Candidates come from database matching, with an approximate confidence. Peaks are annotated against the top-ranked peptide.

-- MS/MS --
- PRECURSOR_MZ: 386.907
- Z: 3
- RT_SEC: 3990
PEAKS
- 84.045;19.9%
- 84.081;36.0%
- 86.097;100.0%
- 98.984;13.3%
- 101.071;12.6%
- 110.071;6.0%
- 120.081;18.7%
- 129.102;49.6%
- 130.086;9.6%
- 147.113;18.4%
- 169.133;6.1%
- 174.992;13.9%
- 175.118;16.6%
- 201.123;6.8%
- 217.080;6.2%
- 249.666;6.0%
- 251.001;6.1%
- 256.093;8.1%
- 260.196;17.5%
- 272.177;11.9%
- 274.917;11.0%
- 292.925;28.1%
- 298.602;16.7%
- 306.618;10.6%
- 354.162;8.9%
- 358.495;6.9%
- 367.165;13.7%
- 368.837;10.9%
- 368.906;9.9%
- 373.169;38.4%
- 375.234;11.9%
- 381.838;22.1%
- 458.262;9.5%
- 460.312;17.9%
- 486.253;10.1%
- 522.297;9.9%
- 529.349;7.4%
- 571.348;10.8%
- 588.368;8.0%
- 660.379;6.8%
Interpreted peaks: [(84.045, "imm(E-H2O)"), (84.081, "imm(K-NH3)"), (86.097, "imm(L/I)"), (101.071, "imm(Q)"), (129.102, "y1-H2O"), (130.086, "y1-NH3"), (147.113, "y1"), (260.196, "y2"), (458.262, "b4"), (460.312, "y4"), (571.348, "b5"), (588.368, "y5")]
First choice: IKSELQSLLK (confidence 99%)
Formula: C52H95N13O16 | Share of listed intensity explained: 47% | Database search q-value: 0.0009 | Precursor neutral mass: 1157.699 Da

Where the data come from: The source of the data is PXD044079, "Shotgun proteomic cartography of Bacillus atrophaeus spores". Derived from Bacillus atrophaeus ATCC 9372. Recorded for this sample: strain: ATCC 9372; material: spores; extract: SDS-PAGE single band, trypsin digest. Digestion was done with trypsin. The instrument used was Q Exactive HF.